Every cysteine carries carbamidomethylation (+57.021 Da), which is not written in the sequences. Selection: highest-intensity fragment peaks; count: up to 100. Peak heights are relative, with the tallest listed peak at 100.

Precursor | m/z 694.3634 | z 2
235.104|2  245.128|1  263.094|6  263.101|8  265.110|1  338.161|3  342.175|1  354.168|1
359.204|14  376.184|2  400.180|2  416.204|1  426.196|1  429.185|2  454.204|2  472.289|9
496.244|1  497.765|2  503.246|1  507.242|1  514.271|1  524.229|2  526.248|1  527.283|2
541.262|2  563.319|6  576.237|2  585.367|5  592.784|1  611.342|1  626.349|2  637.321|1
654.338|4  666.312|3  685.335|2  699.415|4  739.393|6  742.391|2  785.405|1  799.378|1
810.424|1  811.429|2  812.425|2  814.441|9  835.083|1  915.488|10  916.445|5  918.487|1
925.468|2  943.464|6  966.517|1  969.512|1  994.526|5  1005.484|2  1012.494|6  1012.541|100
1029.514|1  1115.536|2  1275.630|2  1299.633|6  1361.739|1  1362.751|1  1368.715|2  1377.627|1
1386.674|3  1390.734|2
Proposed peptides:
* FDIPTDNLLPSR, high, 99%
Formula: C62H98N16O20; Mass error: -1.5 ppm; Explained intensity: 67%; Source protein: Ribose-phosphate pyrophosphokinase (prs, B8GZV1); Location: 135-146; Termini: one end was not made by the enzyme
Ions assigned: 359.204 is y3 +PSR | 472.289 is y4 +L | 585.367 is y5 +L | 699.415 is y6 +N | 814.441 is y7 +D | 915.488 is y8 +T | 1012.541 is y9 +P | 563.319 is y10++ +I | 263.101 is b2 +FD | 376.184 is b3 +I | 916.445 is b8 | 1029.514 is b9 +L | 245.128 is y2-NH3 | 342.175 is y3-NH3 | 994.526 is y9-H2O | 497.765 is y9-H2O++ | 1012.494 is b9-NH3 | 235.104 is a2 | 541.262 is internal PTDNL

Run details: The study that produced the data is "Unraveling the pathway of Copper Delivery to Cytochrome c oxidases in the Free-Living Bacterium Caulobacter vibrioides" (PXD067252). Sampled organism(s): Caulobacter vibrioides NA1000. The proteins were cleaved with trypsin. Which instrument? timsTOF Pro.